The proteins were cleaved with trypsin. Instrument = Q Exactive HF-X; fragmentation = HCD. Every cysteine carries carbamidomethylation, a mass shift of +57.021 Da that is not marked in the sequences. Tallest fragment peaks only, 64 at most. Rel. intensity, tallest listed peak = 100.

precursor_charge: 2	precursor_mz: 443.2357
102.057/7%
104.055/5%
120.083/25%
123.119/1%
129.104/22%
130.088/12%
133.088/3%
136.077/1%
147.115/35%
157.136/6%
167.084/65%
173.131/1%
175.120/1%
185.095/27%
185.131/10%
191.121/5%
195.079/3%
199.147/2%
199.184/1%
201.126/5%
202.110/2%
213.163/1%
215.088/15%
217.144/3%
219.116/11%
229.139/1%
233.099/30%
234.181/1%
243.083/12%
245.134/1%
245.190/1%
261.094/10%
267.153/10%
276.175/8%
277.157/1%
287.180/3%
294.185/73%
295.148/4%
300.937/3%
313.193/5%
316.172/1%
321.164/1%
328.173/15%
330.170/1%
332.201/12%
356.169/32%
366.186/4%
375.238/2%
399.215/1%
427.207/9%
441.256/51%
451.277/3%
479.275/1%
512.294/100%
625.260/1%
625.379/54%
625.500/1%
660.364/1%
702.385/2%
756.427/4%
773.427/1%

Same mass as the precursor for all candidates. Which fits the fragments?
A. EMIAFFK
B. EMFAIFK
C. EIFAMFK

Result: A, EMIAFFK. Matched b and y fragment ions: 7 for A, 5 for B and 2 for C.

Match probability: 99%
Matched peaks: 102.06 -> a1 | 104.06 -> Imm-M | 120.08 -> Imm-F | 129.10 -> y1-H2O | 130.09 -> y1-NH3 | 147.12 -> y1 | 157.14 -> int IA-CO | 185.13 -> int IA | 191.12 -> int AF-CO | 219.12 -> int AF | 233.10 -> a2 | 243.08 -> b2-H2O | 245.13 -> int MI | 261.09 -> b2 | 267.15 -> int FF-CO | 276.18 -> y2-H2O | 277.16 -> y2-NH3 | 294.19 -> y2 | 295.15 -> int FF | 313.19 -> y5(2+) | 316.17 -> int MIA | 332.20 -> int IAF | 356.17 -> b3-H2O | 366.19 -> int AFF | 427.21 -> b4-H2O | 441.26 -> y3 | 479.28 -> int IAFF | 512.29 -> y4 | 625.38 -> y5 | 756.43 -> y6